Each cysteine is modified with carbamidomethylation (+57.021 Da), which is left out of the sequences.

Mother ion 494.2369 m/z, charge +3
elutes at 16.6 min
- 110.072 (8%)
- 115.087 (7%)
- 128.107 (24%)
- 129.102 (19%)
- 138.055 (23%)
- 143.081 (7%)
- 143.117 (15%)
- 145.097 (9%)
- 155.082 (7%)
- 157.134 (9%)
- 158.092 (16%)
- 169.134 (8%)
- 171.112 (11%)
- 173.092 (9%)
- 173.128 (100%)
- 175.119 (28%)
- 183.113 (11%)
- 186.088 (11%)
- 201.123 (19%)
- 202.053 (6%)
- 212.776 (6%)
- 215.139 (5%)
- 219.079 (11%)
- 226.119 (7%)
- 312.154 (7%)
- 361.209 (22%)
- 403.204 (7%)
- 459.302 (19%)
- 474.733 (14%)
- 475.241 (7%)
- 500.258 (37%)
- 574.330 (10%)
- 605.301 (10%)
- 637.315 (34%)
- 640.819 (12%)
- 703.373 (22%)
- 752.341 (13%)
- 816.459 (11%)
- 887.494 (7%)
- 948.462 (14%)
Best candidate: SIAM(+15.99)NPVDHPNGGR
ID confidence: very strong
Calculated mass: 1479.6889 Da; Bond coverage: 7 of 13; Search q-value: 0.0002; Measured neutral mass: 1479.689 Da
Peaks accounted for:
110.07	imm H
158.09	y1-NH3
173.13	a2
175.12	y1
183.11	b2-H2O
201.12	b2
219.08	internal-AM(+15.99)
312.15	internal-PVD
403.20	y4
474.73	y9^2
500.26	y5
637.32	y6
752.34	y7
948.46	y9

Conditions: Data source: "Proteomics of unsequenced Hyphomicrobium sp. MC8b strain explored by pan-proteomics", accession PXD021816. In terms of species, the sample is from Hyphomicrobium sp. MC8b. Recorded for this sample: strain: MC8b; material: cells; medium: mineral minimal medium; time: exponential phase; genome: PRJEB40967. The sample was digested using trypsin. The experiment used Q Exactive HF as its mass spectrometer.